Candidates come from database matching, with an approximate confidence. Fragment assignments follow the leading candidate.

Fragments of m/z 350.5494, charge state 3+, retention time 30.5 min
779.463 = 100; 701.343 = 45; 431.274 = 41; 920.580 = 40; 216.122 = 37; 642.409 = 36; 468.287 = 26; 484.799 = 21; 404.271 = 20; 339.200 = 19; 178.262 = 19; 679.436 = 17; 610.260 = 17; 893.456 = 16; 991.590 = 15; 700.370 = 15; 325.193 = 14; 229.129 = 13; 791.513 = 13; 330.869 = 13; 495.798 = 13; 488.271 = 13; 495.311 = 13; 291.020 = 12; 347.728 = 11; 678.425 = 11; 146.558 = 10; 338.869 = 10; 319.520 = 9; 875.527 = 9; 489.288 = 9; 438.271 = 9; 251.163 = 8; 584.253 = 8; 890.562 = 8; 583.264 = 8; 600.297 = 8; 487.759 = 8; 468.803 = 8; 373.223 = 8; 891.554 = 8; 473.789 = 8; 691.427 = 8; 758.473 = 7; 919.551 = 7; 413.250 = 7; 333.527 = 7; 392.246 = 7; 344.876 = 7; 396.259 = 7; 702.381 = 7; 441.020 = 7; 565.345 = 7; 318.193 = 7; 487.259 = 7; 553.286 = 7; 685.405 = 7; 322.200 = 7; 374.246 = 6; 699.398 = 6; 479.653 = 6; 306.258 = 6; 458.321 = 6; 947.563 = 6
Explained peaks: 344.876 is parent-NH3(3+) | 347.728 is y5(2+) | 373.223 is c3 | 396.259 is z6(2+) | 404.271 is y6(2+) | 468.287 is c7(2+) | 565.345 is z4 | 642.409 is c5 | 678.425 is z5 | 679.436 is z5+H | 779.463 is c6 | 791.513 is z6 | 920.580 is z7+H
Top candidate: NQILRHRL 0.99
Molecular formula: C45H80N18O11
Intensity explained: 34%
Cleavages seen: 6 of 7
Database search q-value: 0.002
Protein's organism: Homo sapiens

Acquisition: The sample under study is from Homo sapiens. Recorded for this sample: clinical group: acute myeloid leukemia; extract: HLA-bound peptides (immunoprecipitation). Enzyme field: none; sample not digested. Fragmentation | EThcD.